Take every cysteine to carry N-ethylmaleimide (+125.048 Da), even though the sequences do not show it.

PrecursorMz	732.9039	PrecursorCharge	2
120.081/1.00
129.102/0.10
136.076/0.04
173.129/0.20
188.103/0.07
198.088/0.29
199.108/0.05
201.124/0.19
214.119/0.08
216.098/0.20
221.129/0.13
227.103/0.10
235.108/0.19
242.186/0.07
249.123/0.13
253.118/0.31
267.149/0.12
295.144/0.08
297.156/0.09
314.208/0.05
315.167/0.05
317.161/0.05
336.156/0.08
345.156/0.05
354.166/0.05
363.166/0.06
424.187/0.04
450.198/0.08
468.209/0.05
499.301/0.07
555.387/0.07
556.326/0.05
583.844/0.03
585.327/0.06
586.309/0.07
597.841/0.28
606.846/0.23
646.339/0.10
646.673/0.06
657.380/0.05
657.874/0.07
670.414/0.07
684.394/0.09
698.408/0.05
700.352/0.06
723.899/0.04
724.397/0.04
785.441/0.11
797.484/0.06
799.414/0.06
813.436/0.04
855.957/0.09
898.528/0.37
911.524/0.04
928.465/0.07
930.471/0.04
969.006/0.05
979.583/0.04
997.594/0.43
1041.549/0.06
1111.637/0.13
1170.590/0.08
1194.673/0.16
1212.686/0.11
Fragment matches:
253.12	y2
354.17	y3
468.21	y4
201.12	b2
314.21	b3
555.39	b5
670.41	b6
785.44	b7
898.53	b8
997.59	b9
499.30	b9^2+
1111.64	b10
556.33	b10^2+
1212.69	b11
606.85	b11^2+
235.11	y2-H2O
336.16	y3-H2O
450.20	y4-H2O
979.58	b9-H2O
1194.67	b11-H2O
597.84	b11-H2O^2+
173.13	a2
723.90	prec-H2O^2+
188.10	int. NT-CO
198.09	int. NT-H2O
214.12	int. VN
216.10	int. NT
221.13	int. TF-CO
242.19	int. LK
249.12	int. TF
297.16	int. VNT-H2O
315.17	int. VNT
345.16	int. NTF-H2O
363.17	int. NTF
120.08	imm. F
724.40	prec-H2O^2+ M+1
Putative peptide: SILKIDDIVNTFS, probability 99%
Precursor error: +4.2 ppm | Matched intensity: 76% | Cleavages seen: 9 of 12 | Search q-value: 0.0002 | Protein's organism: Drosophila melanogaster | Order not shown by the fragments: S1-I2, K4-I5, F12-S13

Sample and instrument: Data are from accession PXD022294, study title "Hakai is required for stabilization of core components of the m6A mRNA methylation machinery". The sample under study is from Drosophila melanogaster. Sample details: strain: S2R+; material: cells; silac mix: Hakai knockdown (heavy) vs lacZ control knockdown (light), forward. For digestion, trypsin was used. Setup: Q Exactive Plus, HCD.